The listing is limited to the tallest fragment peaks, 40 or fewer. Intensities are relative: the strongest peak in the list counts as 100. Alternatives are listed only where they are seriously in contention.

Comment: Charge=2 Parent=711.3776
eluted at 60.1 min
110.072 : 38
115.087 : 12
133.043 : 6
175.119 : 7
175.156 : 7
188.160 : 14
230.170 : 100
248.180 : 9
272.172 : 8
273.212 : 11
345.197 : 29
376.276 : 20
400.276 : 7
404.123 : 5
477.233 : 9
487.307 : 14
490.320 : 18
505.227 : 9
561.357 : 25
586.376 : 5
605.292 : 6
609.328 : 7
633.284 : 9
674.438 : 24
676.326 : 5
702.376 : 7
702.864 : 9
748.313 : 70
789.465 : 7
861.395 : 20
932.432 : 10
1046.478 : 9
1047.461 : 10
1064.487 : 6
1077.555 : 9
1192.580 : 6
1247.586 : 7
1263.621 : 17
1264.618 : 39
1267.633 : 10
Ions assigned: y1 +K(tmt) at 376.276 | y2 +N at 490.320 | y3 +A at 561.357 | y4 +I at 674.438 | y5 +D at 789.465 | y7 +C(cam)Q at 1077.555 | b1 +(tmt)-D at 345.197 | b2 +C(cam) at 505.227 | b3 +Q at 633.284 | b4 +D at 748.313 | b5 +I at 861.395 | b6 +A at 932.432 | b7 +N at 1046.478 | a2 at 477.233 | a3 at 605.292 | precursor-H2O 2+ at 702.376 | precursor-NH3 2+ at 702.864 | int. C(cam)QD at 404.123 | Imm-C(cam) at 133.043 | cleaved tag at 230.170
Matches:
* (tmt)-DC(cam)QDIANK(tmt): confident
Mods: a TMT 6/10/11-plex tag on the N-terminus, carbamidomethylation on C2 and a TMT 6/10/11-plex tag on K8 | Formula: C53[13C]8H102N14[15N]2O20S | Calculated mass: 1420.7386 Da | Explained intensity: 63% | Organism: Canis lupus | Neutral mass: 1420.741 Da | Order taken from the database: none

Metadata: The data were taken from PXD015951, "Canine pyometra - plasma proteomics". Species of origin: Canis lupus familiaris. Recorded for this sample: material: blood plasma. Proteins were subjected to digestion with trypsin. Mass spectrometer used: Q Exactive Plus.